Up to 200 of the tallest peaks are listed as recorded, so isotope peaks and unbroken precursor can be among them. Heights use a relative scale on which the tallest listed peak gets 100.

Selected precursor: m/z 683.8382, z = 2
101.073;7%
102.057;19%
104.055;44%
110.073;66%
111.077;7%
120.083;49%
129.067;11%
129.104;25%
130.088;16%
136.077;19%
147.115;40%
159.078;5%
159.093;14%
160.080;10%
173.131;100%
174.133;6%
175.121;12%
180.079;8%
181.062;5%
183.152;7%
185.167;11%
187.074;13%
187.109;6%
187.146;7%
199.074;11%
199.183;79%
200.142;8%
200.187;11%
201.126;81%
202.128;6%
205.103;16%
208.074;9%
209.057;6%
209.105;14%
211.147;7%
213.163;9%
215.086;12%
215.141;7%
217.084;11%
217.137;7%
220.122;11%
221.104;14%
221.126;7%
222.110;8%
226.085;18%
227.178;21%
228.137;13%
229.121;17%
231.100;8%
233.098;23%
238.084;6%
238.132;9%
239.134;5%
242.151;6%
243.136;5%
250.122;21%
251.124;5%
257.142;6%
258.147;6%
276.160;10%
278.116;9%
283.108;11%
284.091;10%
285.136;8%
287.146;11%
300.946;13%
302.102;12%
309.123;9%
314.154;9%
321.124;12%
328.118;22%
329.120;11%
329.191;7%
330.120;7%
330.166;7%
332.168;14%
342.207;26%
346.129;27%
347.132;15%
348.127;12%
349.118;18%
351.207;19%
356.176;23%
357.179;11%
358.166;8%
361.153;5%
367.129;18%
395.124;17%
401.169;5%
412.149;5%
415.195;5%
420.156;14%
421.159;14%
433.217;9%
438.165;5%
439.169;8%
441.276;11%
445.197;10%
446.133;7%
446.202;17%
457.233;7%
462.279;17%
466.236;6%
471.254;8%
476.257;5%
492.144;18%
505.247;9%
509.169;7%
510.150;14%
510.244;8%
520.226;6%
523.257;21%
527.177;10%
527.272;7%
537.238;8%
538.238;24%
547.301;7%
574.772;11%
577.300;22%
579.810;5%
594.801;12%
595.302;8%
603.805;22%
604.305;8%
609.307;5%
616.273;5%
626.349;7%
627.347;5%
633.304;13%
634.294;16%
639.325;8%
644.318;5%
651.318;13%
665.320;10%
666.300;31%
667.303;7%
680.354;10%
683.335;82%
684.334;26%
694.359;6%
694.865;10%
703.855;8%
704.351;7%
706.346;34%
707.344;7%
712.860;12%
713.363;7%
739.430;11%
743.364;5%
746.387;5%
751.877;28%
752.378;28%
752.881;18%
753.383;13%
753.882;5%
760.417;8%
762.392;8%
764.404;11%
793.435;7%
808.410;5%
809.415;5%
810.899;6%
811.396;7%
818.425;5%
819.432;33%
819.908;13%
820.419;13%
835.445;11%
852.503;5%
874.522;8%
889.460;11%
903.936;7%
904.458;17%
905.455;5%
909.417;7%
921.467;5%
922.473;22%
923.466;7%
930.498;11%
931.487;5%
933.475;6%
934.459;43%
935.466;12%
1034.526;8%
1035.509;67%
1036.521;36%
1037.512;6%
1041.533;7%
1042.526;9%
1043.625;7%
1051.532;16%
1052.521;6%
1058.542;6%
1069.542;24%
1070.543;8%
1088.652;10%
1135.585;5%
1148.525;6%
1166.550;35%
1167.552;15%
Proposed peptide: SLMTDLEN(+0.98)SSLR [98%]
Molecular formula: C55H95N15O23S | Calculated monoisotopic mass: 1365.6446 Da | Precursor mass error: +12.6 ppm | Explained intensity: 23% | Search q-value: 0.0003 | Species: Leuconostoc gelidum | Order taken from the database: S1-L2, N8-L11
Assignments:
- imm E, 102.057
- imm M, 104.055
- a2, 173.131
- a2 13C, 174.133
- y1, 175.121
- b2, 201.126
- b2 13C, 202.128
- b3-H2O, 314.154
- b3, 332.168
- internal MTD, 348.127
- internal DLE, 358.166
- b4, 433.217
- internal LEN(+0.98)S, 445.197
- y10-H2O²⁺, 574.772
- y5, 577.300
- y6, 706.346
- y6 13C, 707.344
- y7, 819.432
- y8, 934.459
- y8 13C, 935.466
- y9, 1035.509
- y9 13C, 1036.521
- y10, 1166.550
- y10 13C, 1167.552

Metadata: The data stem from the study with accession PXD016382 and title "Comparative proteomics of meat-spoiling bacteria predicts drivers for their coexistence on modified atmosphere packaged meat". Conditions of this sample: material: bacterial cells; medium: meat simulation medium; time: exponential growth phase. Proteins were subjected to digestion with trypsin. Fragment spectra were generated by HCD and measured on Q Exactive HF-X.